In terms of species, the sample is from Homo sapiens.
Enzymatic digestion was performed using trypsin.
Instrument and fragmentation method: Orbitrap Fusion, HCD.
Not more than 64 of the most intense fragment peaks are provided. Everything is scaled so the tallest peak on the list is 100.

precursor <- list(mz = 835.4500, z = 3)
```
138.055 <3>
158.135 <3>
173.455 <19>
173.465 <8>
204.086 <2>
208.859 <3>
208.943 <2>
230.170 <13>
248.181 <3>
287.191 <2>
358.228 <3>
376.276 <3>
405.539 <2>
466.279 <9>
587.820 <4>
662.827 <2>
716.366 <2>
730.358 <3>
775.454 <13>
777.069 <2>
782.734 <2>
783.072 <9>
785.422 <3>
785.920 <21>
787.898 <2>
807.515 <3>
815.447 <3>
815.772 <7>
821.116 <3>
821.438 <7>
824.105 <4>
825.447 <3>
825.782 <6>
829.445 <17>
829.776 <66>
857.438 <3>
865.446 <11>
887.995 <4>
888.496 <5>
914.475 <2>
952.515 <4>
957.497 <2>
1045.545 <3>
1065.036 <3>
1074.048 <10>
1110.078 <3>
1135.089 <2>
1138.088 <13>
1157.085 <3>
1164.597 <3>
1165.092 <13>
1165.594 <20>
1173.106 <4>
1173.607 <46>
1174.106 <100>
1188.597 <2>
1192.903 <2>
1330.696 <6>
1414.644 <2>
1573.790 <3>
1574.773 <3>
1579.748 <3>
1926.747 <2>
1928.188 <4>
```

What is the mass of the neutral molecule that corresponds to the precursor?
M = (m/z − 1.00728) × 3 = 2503.328 Da.

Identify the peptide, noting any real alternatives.
[TMT6plex]-GAGGEENK[TMT6plex]ENERPSAGSK[TMT6plex]
Probability correct: 99%

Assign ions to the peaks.
230.17 is cleaved tag, 287.19 is b1, 358.23 is b2, 376.28 is y1, 466.28 is y7²⁺, 587.82 is y9²⁺, 730.36 is b6, 775.45 is y6, 829.45 is precursor-H2O³⁺, 829.78 is precursor-NH3³⁺, 865.45 is b12²⁺, 888.00 is y12²⁺, 888.50 is y12²⁺ isotope, 952.52 is y13²⁺, 957.50 is b14²⁺, 1045.55 is y15²⁺, 1065.04 is b17²⁺, 1074.05 is y16²⁺, 1330.70 is b9, 1573.79 is b11

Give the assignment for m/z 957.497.
m/z 957.497 is assigned as b14²⁺, that is, the first 14 residues (GAGGEENKENERPS), charge 2+.